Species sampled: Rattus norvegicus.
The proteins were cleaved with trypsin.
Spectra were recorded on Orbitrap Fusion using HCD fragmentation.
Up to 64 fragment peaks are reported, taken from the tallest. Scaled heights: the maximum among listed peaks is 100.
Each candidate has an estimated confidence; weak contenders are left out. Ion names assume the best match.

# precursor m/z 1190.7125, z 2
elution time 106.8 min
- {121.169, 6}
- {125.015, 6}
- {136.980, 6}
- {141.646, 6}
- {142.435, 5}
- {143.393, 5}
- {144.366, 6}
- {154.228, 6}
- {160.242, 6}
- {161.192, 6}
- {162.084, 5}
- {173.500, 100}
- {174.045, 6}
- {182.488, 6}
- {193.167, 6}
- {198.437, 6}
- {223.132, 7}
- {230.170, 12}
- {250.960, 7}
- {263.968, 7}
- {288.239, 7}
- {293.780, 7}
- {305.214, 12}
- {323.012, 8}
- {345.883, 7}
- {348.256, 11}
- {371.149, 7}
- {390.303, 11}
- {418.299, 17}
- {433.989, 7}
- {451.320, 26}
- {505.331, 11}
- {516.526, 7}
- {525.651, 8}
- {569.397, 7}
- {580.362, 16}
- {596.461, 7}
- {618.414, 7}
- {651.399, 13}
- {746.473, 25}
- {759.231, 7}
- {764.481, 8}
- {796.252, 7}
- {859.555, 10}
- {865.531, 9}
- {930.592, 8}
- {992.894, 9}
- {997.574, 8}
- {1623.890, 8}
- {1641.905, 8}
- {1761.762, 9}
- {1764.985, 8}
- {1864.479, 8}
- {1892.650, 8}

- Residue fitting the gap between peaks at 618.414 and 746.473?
  gap=128.059; residue=glutamine (Q); residue mass=128.059

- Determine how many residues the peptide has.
  16 residues.

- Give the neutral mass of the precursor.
  By the relation M = (m/z − 1.00728) × 2, M is 2379.410 Da.

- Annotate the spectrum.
  305.214 = whole tag, 390.303 = a1+, 418.299 = b1+, 451.320 = y1+, 505.331 = b2+, 580.362 = y2+, 618.414 = b3+, 651.399 = y3+, 746.473 = b4+, 764.481 = y4+, 859.555 = b5+, 865.531 = y5+, 930.592 = b6+

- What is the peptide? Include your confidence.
  1. (tmtpro)-LSLQLALTELETLAEK(tmtpro) - 99%